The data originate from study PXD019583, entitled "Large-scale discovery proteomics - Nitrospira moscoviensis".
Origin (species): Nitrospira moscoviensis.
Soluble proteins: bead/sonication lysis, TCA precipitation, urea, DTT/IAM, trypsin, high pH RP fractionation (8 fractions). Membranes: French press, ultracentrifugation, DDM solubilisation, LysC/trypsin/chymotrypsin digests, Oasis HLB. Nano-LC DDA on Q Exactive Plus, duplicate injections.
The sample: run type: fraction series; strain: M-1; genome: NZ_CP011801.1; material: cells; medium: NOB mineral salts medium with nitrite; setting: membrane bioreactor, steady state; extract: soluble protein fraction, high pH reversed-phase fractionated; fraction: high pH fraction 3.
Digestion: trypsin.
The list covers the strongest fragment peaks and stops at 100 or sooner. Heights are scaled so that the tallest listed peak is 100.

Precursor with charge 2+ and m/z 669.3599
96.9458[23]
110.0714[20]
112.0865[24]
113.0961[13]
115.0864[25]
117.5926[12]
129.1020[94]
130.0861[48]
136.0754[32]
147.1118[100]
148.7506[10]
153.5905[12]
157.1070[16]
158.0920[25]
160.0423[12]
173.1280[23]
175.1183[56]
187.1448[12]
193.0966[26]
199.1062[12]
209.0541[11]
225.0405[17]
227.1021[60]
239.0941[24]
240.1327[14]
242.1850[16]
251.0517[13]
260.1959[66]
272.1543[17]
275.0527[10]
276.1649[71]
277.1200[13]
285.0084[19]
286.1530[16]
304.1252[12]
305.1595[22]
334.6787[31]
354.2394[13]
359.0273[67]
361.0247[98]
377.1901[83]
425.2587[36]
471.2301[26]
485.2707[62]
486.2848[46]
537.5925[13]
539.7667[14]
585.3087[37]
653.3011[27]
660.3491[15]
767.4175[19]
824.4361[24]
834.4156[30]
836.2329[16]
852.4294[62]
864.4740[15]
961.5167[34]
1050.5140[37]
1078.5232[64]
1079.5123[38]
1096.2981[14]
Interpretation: GYRPPPPSPELK, 99%
PTMs: none
Monoisotopic mass: 1336.7139 Da
Share of listed intensity explained: 44%
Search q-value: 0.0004
Protein: Lipoprotein SmpA/OmlA domain-containing protein (NITMOv2_4555, A0A0K2GJA1)
Protein positions: 126-137
Order not fixed by the main ion series: G1-R3, P7-S8, P9-E10
Peak labels:
112.09 → immonium R-NH3
129.10 → y1-H2O
130.09 → y1-NH3
136.08 → immonium Y
147.11 → y1
193.10 → a2
242.19 → y2-H2O
260.20 → y2
334.68 → b6(2+)
377.19 → b3
486.28 → y4
539.77 → b10(2+)
660.35 → p-H2O(2+)
767.42 → y7
824.44 → a8
834.42 → b8-H2O
852.43 → b8
864.47 → y8
961.52 → y9
1078.52 → b10